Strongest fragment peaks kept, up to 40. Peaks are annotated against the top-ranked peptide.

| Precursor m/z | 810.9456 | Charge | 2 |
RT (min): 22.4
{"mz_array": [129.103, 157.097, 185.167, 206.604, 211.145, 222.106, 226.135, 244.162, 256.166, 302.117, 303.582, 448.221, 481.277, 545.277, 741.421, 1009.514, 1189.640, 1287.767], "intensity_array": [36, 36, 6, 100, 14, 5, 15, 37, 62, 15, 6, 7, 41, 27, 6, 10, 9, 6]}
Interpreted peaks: 244.162 [y2+ +PK]; 448.221 [y4+ +GM[Oxidation]]; 545.277 [y5+ +P]; 1009.514 [y9+]; 157.097 [b2+ +GV]; 256.166 [b3+ +V]; 741.421 [b7+]; 481.277 [y5-CH4SO+]; 129.103 [a2+]; 302.117 [internal PGM[Oxidation]]
Possible sequences: {"GVVIDKEVVHPGM[Oxidation]PK": "firm"}
Modified residues: oxidation on M13
Calculated mass: 1619.8705 Da
Precursor error: +3.8 ppm
Intensity explained: 63%
Bond coverage: 7 of 14
Source protein: Thermosome subunit (PFDSM3638_09940, A0A5C0XS07)

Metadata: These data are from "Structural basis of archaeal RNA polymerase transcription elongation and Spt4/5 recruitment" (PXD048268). Organism(s): Pyrococcus furiosus. Structure-function study of archaeal RNA polymerase and Spt4/5 in Pyrococcus furiosus. Affinity purification-mass spectrometry compared His-tagged RNA polymerase (rpoD-tagged strain) pulldowns with a His-tag-only control strain to identify interacting proteins, four replicates each. The peptides result from digestion with trypsin. The experiment used Q Exactive HF as its mass spectrometer.